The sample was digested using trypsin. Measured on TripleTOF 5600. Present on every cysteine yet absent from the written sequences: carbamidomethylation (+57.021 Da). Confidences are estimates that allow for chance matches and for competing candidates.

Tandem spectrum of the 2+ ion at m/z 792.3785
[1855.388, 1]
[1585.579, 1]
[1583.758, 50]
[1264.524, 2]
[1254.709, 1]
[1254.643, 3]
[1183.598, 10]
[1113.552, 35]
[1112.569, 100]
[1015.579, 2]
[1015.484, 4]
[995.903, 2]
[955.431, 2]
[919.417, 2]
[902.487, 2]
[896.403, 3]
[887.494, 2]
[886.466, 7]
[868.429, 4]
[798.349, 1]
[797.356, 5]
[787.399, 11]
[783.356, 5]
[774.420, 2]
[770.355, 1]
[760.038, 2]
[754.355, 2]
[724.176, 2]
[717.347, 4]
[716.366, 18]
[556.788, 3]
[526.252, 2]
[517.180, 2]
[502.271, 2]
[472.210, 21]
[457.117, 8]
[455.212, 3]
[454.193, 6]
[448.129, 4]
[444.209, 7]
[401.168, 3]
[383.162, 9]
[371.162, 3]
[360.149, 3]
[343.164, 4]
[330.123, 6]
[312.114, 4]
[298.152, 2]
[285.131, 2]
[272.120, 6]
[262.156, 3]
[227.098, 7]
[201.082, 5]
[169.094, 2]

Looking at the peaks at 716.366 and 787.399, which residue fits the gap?
The residue matching the gap of 71.033 is alanine (A), residue mass 71.037.

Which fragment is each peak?
| m/z | ion |
|---|---|
| 1112.569 | y10 |
| 1583.758 | precursor |
| 472.210 | b5 |
| 716.366 | y6 |
| 787.399 | y7 |
| 1183.598 | y11 |
| 383.162 | b4-H2O |
| 444.209 | a5 |
| 886.466 | y8 |
| 454.193 | b5-H2O |
| 797.356 | b8 |
| 868.429 | b9 |
| 343.164 | int(AEAA) |
| 312.114 | b3-H2O |
| 262.156 | y2 |
| 401.168 | b4 |
| 556.788 | y10(2+) |
| 1254.643 | y12 |
| 770.355 | y7-NH3 |

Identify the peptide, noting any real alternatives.
  EAEAAPEVAPEVESR: 99%